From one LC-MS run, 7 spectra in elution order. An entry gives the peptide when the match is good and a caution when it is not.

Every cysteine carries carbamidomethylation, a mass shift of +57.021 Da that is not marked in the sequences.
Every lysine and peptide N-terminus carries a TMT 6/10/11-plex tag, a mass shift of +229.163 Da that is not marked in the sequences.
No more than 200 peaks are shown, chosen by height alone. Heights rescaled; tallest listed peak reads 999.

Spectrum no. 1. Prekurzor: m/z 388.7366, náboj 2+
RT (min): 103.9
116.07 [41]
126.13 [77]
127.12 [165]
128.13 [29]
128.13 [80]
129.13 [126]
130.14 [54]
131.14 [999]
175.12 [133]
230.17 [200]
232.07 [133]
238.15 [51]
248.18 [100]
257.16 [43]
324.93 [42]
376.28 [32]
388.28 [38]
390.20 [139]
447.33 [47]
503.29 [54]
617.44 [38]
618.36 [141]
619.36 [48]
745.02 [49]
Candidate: no reliable match
Measured neutral mass: 775.459 Da

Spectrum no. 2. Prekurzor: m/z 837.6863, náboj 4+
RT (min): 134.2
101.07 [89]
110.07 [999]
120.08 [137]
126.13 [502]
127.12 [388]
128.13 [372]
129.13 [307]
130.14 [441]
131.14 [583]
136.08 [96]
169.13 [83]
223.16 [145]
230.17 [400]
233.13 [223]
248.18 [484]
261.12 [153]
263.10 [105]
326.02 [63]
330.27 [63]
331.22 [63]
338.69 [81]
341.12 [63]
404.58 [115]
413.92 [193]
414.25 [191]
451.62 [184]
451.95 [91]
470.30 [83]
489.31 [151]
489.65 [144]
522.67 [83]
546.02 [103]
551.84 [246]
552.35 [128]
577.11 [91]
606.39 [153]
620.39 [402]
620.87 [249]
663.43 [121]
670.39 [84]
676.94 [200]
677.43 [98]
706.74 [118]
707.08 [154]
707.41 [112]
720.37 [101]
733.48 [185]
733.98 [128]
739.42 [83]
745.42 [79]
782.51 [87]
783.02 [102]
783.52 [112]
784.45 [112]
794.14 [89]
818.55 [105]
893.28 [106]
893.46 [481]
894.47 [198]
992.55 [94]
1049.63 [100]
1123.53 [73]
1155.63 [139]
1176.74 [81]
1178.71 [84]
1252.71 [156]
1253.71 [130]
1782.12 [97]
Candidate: no reliable match
Measured neutral mass: 3346.716 Da

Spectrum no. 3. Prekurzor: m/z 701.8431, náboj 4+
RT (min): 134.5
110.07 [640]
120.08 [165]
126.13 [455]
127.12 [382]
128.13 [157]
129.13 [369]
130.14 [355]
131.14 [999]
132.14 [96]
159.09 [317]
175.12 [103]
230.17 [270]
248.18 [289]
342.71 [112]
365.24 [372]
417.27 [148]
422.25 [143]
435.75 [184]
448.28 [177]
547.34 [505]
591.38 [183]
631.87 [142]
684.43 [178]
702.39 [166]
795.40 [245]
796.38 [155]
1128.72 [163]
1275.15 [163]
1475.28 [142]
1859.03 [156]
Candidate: none found
Measured neutral mass: 2803.343 Da

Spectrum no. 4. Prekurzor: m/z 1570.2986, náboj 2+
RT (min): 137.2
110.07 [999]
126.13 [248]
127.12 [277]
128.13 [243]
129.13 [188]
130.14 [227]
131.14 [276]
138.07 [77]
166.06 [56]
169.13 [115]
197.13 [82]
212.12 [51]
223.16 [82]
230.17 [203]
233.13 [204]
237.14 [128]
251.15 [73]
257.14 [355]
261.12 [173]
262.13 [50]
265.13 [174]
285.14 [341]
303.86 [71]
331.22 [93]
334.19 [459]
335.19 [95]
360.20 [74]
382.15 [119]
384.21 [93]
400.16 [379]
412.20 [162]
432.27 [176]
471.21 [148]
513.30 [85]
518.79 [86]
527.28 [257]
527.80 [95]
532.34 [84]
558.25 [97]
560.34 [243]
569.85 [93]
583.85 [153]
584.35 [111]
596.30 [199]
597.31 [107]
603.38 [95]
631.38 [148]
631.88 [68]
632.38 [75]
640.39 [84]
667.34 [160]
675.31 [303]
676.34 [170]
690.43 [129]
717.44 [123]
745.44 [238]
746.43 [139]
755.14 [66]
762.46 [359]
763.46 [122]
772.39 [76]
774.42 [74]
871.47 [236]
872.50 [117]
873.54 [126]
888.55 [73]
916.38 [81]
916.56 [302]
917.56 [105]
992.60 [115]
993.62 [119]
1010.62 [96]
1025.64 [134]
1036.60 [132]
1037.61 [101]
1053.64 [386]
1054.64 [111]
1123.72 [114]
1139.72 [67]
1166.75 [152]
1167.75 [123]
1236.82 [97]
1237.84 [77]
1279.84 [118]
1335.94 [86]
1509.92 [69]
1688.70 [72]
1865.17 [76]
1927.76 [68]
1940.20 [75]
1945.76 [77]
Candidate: unidentified
Measured neutral mass: 3138.583 Da

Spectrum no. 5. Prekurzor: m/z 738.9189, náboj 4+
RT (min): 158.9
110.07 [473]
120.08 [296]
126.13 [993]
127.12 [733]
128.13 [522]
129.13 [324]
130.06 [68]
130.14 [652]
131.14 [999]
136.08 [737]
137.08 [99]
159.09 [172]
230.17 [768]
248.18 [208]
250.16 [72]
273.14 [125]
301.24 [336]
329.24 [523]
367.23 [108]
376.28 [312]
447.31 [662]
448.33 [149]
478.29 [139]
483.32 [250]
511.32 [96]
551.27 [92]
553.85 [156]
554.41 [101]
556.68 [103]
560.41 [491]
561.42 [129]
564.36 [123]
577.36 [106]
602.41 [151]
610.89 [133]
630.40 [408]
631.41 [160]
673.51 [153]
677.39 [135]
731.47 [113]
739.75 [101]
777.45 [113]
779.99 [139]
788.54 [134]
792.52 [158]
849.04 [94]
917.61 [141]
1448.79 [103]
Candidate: VPGFM(ox)YPVKEHYLEDILAK
Assignment confidence: 99%
Measured neutral mass: 2951.646 Da
Assigned peaks:
- immonium H, 110.07
- immonium F, 120.08
- immonium Y, 136.08
- a(1), 301.24
- b(1), 329.24
- y(1), 376.28
- y(2), 447.31
- y(2) isotope, 448.33
- b(3), 483.32
- y(3), 560.41
- y(3) isotope, 561.42
- a(4), 602.41
- b(4), 630.40
- b(4) isotope, 631.41
- y(4), 673.51
- b(5), 777.45
- y(5), 788.54
- y(6), 917.61

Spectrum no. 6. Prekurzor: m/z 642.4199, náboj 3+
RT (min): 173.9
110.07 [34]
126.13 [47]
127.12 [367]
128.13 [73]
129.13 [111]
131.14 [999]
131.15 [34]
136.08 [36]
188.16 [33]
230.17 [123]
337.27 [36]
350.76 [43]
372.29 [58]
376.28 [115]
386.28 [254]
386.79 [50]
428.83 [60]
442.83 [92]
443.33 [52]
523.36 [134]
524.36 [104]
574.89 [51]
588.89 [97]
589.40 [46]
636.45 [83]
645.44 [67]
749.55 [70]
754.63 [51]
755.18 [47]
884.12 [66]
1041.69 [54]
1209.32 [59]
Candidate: not identified
Measured neutral mass: 1924.238 Da

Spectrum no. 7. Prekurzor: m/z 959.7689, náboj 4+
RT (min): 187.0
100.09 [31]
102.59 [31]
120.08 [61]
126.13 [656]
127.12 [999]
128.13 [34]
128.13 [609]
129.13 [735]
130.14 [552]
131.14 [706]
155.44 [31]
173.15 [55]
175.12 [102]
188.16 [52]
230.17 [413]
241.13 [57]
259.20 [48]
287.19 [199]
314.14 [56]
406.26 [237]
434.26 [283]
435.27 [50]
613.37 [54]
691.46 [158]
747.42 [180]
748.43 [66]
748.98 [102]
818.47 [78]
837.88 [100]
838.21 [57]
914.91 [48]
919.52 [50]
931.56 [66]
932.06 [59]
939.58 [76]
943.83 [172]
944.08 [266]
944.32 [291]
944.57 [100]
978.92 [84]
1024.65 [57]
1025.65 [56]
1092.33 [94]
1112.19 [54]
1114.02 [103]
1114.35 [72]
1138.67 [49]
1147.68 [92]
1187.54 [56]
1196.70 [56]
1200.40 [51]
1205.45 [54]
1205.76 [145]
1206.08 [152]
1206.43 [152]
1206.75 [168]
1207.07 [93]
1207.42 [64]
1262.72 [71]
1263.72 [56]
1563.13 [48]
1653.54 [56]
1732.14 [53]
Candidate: GFPTDATLDDIKEWLDDKGQILNIQM(ox)R
Assignment confidence: 99%
Species: Mus musculus
Measured neutral mass: 3835.046 Da
Assigned peaks:
- immonium F, 120.08
- y(1), 175.12
- a(1), 259.20
- b(1), 287.19
- a(2), 406.26
- b(2), 434.26
- b(2) isotope, 435.27
- b(5), 747.42
- b(5) isotope, 748.43
- b(6), 818.47
- b(7), 919.52
- b(13)(2+), 931.56
- b(20)(3+) or y(14)-18(2+), 978.92
- b(14)(2+), 1024.65
- b(16)(2+), 1138.67
- b(9), 1147.68
- b(10), 1262.72
- b(10) isotope, 1263.72
- y(24)(2+), 1653.54

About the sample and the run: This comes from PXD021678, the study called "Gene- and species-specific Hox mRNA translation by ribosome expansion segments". Species: Mus musculus. The sample: strain: FVB; material: embryo lysate; time: embryonic day 11.5; extract: 4xS1m aptamer RNA pulldown, RNase A eluate. Digestion enzyme: trypsin. Instrument: LTQ Orbitrap Elite, HCD. MS2 resolution: low (0.5 m/z tolerance).